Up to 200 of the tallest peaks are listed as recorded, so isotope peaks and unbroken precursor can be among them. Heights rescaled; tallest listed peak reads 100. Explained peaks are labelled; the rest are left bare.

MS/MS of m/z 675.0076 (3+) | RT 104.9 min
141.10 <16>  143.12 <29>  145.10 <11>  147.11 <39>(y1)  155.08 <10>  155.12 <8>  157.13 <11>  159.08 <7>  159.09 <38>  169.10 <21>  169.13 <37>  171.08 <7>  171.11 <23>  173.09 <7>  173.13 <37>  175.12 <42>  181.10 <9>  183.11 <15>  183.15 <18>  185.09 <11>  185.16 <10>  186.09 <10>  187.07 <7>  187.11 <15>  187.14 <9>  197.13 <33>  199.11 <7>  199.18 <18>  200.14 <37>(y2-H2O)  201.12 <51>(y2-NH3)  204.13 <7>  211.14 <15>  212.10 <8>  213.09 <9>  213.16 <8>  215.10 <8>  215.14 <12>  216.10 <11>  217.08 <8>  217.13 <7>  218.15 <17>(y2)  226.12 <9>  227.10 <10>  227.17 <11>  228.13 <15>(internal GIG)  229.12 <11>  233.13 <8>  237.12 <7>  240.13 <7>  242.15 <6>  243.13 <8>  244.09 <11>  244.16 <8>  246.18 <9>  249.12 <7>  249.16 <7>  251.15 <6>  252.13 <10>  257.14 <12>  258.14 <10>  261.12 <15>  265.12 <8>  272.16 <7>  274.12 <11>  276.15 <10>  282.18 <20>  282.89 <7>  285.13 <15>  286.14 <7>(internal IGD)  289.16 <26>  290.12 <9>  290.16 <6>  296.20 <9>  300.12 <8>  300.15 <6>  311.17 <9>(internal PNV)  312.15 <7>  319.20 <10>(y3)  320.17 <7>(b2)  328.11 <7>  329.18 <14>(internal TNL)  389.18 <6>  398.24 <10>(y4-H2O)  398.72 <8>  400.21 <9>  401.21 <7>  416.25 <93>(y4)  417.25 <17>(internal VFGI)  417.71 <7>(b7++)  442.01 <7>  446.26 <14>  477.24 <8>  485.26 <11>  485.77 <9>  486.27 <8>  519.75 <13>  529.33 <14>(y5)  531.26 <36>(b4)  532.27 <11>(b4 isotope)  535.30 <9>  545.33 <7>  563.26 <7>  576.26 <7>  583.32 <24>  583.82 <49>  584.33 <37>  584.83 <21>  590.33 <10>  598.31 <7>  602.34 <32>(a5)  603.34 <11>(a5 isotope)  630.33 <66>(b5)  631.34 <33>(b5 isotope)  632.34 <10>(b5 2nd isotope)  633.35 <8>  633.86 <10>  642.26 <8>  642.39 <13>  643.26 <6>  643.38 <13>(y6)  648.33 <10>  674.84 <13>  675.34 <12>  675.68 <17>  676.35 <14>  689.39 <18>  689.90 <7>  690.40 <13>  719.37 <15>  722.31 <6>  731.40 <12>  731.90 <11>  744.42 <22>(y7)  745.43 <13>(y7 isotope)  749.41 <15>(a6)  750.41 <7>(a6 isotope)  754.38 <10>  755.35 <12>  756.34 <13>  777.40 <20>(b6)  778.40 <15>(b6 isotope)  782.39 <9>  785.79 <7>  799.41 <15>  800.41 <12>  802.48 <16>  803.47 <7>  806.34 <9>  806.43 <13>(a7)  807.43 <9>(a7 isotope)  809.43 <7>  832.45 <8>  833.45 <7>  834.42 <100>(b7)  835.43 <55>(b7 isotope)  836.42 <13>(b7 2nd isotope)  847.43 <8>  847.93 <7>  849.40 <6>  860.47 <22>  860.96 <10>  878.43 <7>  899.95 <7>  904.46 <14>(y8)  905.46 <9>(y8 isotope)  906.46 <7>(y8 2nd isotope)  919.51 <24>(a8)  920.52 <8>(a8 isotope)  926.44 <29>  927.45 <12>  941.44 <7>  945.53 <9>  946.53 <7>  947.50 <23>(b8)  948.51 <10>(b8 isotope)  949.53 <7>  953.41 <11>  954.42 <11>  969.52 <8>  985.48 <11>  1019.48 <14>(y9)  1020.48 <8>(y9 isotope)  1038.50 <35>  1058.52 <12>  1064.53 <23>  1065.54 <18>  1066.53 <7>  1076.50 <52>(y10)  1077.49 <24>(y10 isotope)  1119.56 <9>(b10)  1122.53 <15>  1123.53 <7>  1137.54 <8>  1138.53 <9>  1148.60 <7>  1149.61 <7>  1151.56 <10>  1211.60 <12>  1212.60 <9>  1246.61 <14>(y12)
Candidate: RYPNVFGIGDC[Carbamidomethyl]TNLPTAK
Est. probability: 0.99
Next best: none close
Modified residues: carbamidomethylation on C11; Formula: C89H139N25O27S; Error: +0.8 ppm; Matched intensity: 36%; Bond coverage: 15 of 17; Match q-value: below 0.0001; Species: Sparus aurata; Measured neutral mass: 2022.001 Da

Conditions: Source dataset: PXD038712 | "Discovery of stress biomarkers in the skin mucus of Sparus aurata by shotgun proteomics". The specimen is from Sparus aurata. Recorded for this sample: material: skin mucus; treatment: hypoxia. Proteins were digested with trypsin. The peptides were measured on Q Exactive.